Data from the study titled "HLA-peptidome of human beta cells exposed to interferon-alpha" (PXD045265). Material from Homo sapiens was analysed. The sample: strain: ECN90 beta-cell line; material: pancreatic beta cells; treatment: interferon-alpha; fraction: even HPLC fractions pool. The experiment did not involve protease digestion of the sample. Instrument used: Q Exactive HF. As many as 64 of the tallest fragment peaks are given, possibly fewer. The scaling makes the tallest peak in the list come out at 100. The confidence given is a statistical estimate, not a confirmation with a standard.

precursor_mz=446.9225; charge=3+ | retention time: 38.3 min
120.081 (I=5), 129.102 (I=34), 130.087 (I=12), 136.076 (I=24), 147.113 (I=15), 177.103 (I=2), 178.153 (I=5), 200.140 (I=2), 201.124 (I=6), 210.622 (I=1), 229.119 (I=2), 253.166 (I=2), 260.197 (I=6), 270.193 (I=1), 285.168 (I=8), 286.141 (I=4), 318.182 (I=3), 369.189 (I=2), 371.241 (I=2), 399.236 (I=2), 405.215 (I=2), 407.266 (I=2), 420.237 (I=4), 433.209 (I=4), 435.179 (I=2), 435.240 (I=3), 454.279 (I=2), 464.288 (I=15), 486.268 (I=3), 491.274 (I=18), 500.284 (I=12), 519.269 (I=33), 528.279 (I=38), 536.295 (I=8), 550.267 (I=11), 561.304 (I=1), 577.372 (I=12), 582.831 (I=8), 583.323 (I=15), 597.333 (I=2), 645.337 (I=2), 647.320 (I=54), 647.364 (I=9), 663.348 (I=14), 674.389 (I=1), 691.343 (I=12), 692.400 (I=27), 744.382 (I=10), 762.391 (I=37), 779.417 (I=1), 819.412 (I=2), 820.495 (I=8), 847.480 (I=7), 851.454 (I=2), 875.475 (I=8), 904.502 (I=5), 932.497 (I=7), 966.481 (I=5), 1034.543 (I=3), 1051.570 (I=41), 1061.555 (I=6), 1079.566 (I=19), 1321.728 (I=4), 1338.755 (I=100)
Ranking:
1. RQYAKDIGFIK (prob. 0.99)
PTMs: none | Molecular formula: C62H99N17O16 | Monoisotopic mass: 1337.7456 Da | Intensity explained: 72% | Bonds covered: 8 of 10 | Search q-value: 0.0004
Labelled peaks: y1 at 147.113, y2 at 260.197, y3 at 407.266, y4 at 464.288, y5 at 577.372, y6 at 692.400, y7 at 820.495, b2 at 285.168, b4 at 519.269, b5 at 647.364, b6 at 762.391, b7 at 875.475, b8 at 932.497, b9 at 1079.566, y1-H2O at 129.102, y1-NH3 at 130.087, y6-H2O at 674.389, y10-H2O++ at 582.831, y10-NH3++ at 583.323, b6-H2O at 744.382, b9-H2O at 1061.555, a3 at 420.237, a4 at 491.274, a7 at 847.480, a8 at 904.502, a9 at 1051.570, precursor at 1338.755, AK internal at 200.140, DI-CO internal at 201.124, DI internal at 229.119, DIG internal at 286.141, IGF internal at 318.182, DIGF internal at 433.209, immonium F at 120.081, immonium Y at 136.076